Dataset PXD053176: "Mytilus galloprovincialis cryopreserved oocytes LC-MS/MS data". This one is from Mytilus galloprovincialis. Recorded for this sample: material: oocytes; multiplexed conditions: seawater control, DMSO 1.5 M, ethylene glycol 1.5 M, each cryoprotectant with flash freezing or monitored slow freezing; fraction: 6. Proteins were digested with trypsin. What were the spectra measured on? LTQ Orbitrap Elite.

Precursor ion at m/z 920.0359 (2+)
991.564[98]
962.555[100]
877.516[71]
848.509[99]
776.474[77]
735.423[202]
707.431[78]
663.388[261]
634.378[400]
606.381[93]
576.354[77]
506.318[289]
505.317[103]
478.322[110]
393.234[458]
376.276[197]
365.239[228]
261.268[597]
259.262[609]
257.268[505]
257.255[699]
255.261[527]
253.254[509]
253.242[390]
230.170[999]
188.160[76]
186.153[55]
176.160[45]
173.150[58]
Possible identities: {"[+229.1629]-YLQTLNTISAEK[+229.1629]": "99%"}
Modified residues: a TMT 6/10/11-plex tag on the N-terminus and a TMT 6/10/11-plex tag on K12; Monoisotopic mass: 1838.0555 Da; Cleavages seen: 11 of 11; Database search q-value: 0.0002; Source protein: Band 7 domain-containing protein (MGAL_10B051618, A0A8B6BQ75); Location: 247-258; Species: Mytilus galloprovincialis; Observed mass: 1838.057 Da; Order not shown by the fragments: none
Peaks accounted for: 230.170 -> whole tag, 393.234 -> b(1), 634.378 -> b(3), 506.318 -> b(2), 663.388 -> y(4), 365.239 -> a(1), 735.423 -> b(4), 376.276 -> y(1), 478.322 -> a(2), 505.317 -> y(2), 962.555 -> b(6), 848.509 -> b(5), 991.564 -> y(7), 606.381 -> a(3), 707.431 -> a(4), 776.474 -> y(5), 576.354 -> y(3), 877.516 -> y(6)